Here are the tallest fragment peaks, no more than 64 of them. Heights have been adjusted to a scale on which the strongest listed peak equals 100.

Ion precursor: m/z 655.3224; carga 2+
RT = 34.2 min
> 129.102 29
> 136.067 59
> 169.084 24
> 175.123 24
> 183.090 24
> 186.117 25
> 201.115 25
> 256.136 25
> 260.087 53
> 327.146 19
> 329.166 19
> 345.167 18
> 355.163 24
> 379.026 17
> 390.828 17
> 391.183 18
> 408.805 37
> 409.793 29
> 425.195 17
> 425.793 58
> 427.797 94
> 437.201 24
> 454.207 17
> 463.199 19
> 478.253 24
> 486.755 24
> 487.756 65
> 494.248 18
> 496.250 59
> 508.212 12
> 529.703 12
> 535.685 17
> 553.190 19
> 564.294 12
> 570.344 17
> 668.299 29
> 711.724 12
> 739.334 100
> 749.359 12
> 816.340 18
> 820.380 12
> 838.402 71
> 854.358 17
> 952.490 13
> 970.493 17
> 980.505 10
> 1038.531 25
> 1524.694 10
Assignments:
ion	m/z
y_4	496.250
y_6 +GD	668.299
y_7 +A	739.334
y_8 +V	838.402
a_2	129.102
internal GDS	260.087
Likeliest peptide: VGDSIVAGDTYGR
Posterior probability: 90%
Next best: nothing close
Modifications: none
Intensity explained: 25%
Bonds covered: 4 of 12
Taxon: Corynebacterium glutamicum

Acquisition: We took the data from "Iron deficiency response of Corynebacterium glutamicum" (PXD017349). Material from Corynebacterium glutamicum ATCC 13032 was analysed. The study examines how the soil bacterium Corynebacterium glutamicum adjusts its proteome to iron limitation during growth in glucose minimal medium. Wild-type cells were grown with regular (36 µM) or low (1 µM) iron in biological triplicates, with technical replicates, and harvested in late exponential phase. They were analysed by shotgun nanoLC-MS/MS and SWATH-MS quantification. Proteolytic enzyme: trypsin. MS instrument: TripleTOF 6600.